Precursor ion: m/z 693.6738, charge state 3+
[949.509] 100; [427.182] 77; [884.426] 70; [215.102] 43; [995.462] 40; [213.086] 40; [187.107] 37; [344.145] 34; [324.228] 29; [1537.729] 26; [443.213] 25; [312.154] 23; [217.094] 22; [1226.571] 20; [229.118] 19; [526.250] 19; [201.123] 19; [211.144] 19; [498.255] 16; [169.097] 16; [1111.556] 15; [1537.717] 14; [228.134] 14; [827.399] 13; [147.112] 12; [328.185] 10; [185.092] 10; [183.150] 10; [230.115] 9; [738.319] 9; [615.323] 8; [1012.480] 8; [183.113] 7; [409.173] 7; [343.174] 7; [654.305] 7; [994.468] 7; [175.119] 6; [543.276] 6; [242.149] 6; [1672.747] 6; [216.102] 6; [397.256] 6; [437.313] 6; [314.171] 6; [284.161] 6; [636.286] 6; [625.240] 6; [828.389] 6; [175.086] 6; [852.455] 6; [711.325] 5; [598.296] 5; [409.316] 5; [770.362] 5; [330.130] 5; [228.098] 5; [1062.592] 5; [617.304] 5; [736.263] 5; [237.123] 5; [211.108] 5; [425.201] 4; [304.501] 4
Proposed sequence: VDIDVPDVDVQGPDW[Dioxidation]HLK (90%)
Mods: dioxidation on W15
Molecular formula: C92H139N23O32
Theoretical neutral mass: 2077.9956 Da
Error: +1.9 ppm
Matched intensity: 52%
Cleavages seen: 12 of 17
Protein match: Neuroblast differentiation-associated protein AHNAK (AHNAK, Q09666)
Protein's organism: Homo sapiens
Peak annotations: 147.112 y1 | 187.107 a2 | 215.102 b2 | 312.154 internal DVP | 314.171 internal VDV | 328.185 b3 | 330.130 internal DVD | 344.145 internal DID | 397.256 y3 | 425.201 b4-H2O | 427.182 internal DVPD | 443.213 b4 | 526.250 internal PDVDV | 598.296 y4-NH3 | 615.323 y4 | 654.305 internal PDVDVQ | 827.399 y6 | 884.426 y7 | 994.468 y8-H2O | 995.462 y8-NH3 | 1012.480 y8 | 1111.556 y9 | 1226.571 y10 | 1537.729 y13

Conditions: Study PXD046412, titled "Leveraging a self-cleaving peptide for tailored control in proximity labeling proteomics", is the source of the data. The specimen is from Homo sapiens. The study tests a T2A self-cleaving peptide and a non-cleavable mutant as matched controls for TurboID proximity labeling, so that the protein of interest is present in both experimental and control setups. It is applied to find interactors of the glucocorticoid receptor and the SARS-CoV-2 nucleocapsid and NSP7 proteins in doxycycline-inducible human cells. Recorded for this sample: material: cells; extract: streptavidin pull-down of biotinylated proteins. The protein sample was treated with trypsin for digestion. Instrument used: Q Exactive HF. Fragment m/z values are singly charged equivalents where a charge could be assigned, and as recorded otherwise.